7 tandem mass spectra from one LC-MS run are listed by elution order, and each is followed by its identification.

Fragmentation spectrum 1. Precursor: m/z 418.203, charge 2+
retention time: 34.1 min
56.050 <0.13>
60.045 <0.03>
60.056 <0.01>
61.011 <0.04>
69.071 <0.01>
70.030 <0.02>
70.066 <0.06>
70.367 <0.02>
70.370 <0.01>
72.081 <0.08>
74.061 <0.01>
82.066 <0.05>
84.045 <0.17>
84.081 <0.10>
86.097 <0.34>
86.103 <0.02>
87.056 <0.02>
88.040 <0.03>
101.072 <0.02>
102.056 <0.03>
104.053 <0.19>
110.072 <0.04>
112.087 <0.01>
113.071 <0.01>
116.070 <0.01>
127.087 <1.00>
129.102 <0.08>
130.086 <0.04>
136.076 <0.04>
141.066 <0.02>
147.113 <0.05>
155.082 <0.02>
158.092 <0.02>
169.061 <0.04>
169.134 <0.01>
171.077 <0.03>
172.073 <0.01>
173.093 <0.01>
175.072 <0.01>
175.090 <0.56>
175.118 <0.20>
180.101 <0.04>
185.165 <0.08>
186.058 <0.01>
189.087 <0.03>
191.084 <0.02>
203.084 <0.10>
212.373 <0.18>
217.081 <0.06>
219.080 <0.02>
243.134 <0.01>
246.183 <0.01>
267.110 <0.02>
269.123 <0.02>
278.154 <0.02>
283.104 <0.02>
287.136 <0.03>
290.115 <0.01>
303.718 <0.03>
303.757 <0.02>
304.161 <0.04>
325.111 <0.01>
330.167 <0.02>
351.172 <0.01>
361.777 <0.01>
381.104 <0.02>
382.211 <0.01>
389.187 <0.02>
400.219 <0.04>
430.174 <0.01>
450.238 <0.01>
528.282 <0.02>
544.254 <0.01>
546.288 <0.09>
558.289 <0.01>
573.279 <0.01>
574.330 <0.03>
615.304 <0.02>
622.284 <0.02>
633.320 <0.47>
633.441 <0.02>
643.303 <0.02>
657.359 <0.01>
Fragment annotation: 175.118: y1 +R, 304.161: y2 +E, 546.288: y4 +EL, 633.320: y5 +S, 203.084: b2 +AM, 290.115: b3 +S, 158.092: y1-NH3, 287.136: y2-NH3, 400.219: y3-NH3, 528.282: y4-H2O, 615.304: y5-H2O, 175.090: a2, 189.087: int(SE-CO), 191.084: int(MS-CO), 217.081: int(SE), 219.080: int(MS), 243.134: int(EL), 330.167: int(SEL), 60.045: S immonium, 84.045: E-H2O immonium, 86.097: L/I immonium, 102.056: E immonium, 104.053: M immonium, 112.087: R-NH3 immonium
Shortlist:
1) AMSELER: good, 90%
Elemental formula: C33H58N10O13S

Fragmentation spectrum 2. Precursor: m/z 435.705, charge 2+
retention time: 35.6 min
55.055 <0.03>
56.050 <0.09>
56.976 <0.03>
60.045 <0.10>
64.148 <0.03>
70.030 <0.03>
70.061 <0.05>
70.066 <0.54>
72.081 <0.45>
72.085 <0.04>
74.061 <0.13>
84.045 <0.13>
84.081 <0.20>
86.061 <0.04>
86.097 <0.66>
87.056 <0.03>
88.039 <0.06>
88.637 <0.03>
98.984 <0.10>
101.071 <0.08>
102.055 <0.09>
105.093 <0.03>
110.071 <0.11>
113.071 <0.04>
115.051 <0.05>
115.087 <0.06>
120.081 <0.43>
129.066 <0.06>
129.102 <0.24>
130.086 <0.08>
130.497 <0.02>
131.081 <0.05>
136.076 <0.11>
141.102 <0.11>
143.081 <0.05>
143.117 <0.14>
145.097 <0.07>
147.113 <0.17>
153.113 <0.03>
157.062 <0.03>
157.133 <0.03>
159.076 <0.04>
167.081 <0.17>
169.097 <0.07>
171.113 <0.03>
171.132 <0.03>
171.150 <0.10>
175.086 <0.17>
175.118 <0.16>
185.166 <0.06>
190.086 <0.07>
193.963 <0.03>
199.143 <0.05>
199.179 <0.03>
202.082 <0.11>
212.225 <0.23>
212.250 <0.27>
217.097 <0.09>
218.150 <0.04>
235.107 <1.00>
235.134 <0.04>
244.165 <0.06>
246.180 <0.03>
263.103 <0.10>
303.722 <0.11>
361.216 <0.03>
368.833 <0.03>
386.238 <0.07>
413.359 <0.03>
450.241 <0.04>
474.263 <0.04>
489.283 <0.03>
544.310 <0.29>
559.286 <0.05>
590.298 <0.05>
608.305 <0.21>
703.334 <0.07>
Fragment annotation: 147.113: y1 +K, 246.180: y2 +V, 450.241: y4 +GM[+15.9949], 608.305: y6 +GT, 263.103: b2 +DF, 129.102: y1-H2O, 130.086: y1-NH3, 386.238: y4-CH4SO, 544.310: y6-CH4SO, 590.298: y6-H2O, 88.039: a1, 235.107: a2, 72.081: V immonium, 74.061: T immonium, 84.081: K-NH3 immonium, 120.081: F immonium
Shortlist:
1) DFGTGM[+15.9949]VK: good, 95%
Elemental formula: C37H59N9O13S

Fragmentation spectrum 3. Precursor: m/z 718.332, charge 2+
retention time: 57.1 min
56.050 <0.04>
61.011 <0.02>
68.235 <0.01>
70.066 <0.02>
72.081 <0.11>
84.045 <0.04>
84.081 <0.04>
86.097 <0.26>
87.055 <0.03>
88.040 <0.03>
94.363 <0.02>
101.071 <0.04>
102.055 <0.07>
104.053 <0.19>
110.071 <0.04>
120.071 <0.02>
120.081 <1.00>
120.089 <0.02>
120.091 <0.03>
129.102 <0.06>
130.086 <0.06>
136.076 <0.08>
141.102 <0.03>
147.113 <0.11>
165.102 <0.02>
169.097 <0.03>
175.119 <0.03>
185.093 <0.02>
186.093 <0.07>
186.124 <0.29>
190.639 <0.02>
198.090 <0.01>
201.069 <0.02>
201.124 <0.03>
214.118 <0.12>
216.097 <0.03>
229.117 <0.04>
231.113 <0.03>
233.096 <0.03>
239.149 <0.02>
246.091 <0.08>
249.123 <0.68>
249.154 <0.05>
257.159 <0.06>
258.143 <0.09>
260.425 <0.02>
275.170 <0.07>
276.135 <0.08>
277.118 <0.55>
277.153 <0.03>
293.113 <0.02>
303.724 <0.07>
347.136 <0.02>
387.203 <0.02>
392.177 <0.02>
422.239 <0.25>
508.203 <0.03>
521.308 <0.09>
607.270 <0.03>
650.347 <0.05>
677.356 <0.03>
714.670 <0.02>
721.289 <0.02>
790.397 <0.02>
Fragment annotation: 147.113: y1 +K, 275.170: y2 +Q, 422.239: y3 +F, 521.308: y4 +V, 650.347: y5 +E, 277.118: b2 +FE, 129.102: y1-H2O, 130.086: y1-NH3, 257.159: y2-H2O, 258.143: y2-NH3, 249.123: a2, 201.124: int(EV-CO), 216.097: int(NT), 229.117: int(EV), 246.091: int(MN), 276.135: int(FQ), 293.113: int(YE), 347.136: int(MNT), 508.203: int(NTYE), 72.081: V immonium, 84.045: E-H2O immonium, 84.081: K-NH3 immonium, 87.055: N immonium, 101.071: Q immonium, 102.055: E immonium, 104.053: M immonium, 120.081: F immonium, 136.076: Y immonium
Shortlist:
1) FEMNTYEVFQK: firm, 99%
Elemental formula: C66H94N14O20S

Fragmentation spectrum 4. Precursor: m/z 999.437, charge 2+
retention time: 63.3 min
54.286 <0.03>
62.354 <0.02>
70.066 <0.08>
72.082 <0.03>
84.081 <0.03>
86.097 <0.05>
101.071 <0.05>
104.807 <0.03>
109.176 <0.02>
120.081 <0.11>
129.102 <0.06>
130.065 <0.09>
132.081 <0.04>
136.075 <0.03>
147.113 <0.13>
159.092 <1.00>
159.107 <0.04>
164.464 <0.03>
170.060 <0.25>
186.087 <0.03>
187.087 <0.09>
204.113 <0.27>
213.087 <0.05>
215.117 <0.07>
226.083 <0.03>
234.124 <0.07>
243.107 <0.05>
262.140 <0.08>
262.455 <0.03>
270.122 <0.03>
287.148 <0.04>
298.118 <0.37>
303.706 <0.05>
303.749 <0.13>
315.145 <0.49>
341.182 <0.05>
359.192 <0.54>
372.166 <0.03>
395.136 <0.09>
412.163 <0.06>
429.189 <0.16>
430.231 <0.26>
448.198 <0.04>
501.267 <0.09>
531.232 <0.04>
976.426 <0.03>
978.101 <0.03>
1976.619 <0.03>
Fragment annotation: 147.113: y1 +K, 262.140: y2 +D, 359.192: y3 +P, 430.231: y4 +A, 501.267: y5 +A, 315.145: b2 +WQ, 429.189: b3 +N, 129.102: y1-H2O, 341.182: y3-H2O, 298.118: b2-NH3, 412.163: b3-NH3, 287.148: a2, 213.087: int(PD), 243.107: int(QN), 448.198: int(NFW), 70.066: P immonium, 84.081: K-NH3 immonium, 101.071: Q immonium, 120.081: F immonium, 159.092: W immonium
Shortlist:
1) WQNFWDEDQTFAAPDK: good, 90%
Elemental formula: C92H120N22O29

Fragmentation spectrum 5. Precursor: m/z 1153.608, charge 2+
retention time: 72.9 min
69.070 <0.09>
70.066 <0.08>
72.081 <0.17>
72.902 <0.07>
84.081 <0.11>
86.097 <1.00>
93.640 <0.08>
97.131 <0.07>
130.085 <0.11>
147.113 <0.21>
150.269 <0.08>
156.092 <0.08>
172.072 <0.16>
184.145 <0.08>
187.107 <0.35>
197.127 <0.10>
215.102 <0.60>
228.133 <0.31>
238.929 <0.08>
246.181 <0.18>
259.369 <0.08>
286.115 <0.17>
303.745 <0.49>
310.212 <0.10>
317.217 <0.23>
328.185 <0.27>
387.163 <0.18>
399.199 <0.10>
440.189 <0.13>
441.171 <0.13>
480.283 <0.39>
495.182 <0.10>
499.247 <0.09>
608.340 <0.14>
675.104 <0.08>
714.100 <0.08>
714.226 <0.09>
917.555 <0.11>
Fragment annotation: 147.113: y1 +K, 246.181: y2 +V, 317.217: y3 +A, 480.283: y4 +Y, 608.340: y5 +Q, 917.555: y8 +PVL, 215.102: b2 +DV, 328.185: b3 +I, 499.247: b5 +NG, 130.085: y1-NH3, 187.107: a2, 172.072: int(NG), 197.127: int(PV), 228.133: int(IN), 286.115: int(NGN), 310.212: int(LPV), 387.163: int(NGNT), 399.199: int(INGN), 70.066: P immonium, 72.081: V immonium, 84.081: K-NH3 immonium, 86.097: L/I immonium
Shortlist:
1) DVINGNTAATFGDLPVLQYAVK: good, 90%
Elemental formula: C104H164N26O33

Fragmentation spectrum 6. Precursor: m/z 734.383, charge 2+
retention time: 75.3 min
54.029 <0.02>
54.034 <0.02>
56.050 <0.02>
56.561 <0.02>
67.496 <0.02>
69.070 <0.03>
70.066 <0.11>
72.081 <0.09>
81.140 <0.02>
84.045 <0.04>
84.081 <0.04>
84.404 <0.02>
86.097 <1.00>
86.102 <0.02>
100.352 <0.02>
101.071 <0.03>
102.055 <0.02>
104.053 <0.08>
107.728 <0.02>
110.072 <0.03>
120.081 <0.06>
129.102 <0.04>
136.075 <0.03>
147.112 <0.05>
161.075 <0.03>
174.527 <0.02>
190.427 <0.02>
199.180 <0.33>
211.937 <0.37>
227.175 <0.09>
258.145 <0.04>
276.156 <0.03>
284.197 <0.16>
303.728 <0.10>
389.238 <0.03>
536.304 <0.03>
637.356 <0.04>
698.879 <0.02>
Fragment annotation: 147.112: y1 +K, 276.156: y2 +E, 389.238: y3 +I, 536.304: y4 +F, 637.356: y5 +T, 227.175: b2 +IL, 284.197: b3 +G, 129.102: y1-H2O, 258.145: y2-H2O, 199.180: a2, 84.045: E-H2O immonium, 84.081: K-NH3 immonium, 86.097: L/I immonium, 102.055: E immonium, 104.053: M immonium, 120.081: F immonium
Shortlist:
1) ILGMGDMLTFIEK: firm, 99%
Elemental formula: C66H110N14O19S2

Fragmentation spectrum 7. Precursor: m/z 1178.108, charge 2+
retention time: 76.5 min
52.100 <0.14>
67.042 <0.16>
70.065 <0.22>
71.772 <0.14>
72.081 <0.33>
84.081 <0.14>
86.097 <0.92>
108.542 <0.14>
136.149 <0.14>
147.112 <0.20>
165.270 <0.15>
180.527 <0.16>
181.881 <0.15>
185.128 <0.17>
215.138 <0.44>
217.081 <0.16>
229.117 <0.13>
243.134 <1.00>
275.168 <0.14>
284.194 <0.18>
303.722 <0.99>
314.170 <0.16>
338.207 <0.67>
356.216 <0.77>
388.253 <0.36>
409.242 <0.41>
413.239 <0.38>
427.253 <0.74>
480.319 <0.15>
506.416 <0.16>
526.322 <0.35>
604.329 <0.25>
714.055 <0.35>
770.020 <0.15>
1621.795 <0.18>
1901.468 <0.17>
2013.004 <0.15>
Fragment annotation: 147.112: y1 +K, 275.168: y2 +Q, 388.253: y3 +I, 604.329: y5 +SE, 243.134: b2 +EL, 356.216: b3 +L, 427.253: b4 +A, 526.322: b5 +V, 338.207: b3-H2O, 409.242: b4-H2O, 215.138: a2, 185.128: int(LA), 217.081: int(TD), 284.194: int(LAV), 72.081: V immonium, 84.081: K-NH3 immonium, 86.097: L/I immonium
Shortlist:
1) ELLAVTDTLTAESYMLSEIQK: good, 90%
Elemental formula: C103H171N23O37S

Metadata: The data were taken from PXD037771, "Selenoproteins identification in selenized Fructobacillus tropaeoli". The biological source of the sample is Fructobacillus tropaeoli. Proteins were subjected to digestion with trypsin. For these measurements the instrument was Q Exactive HF and fragmentation was done by HCD.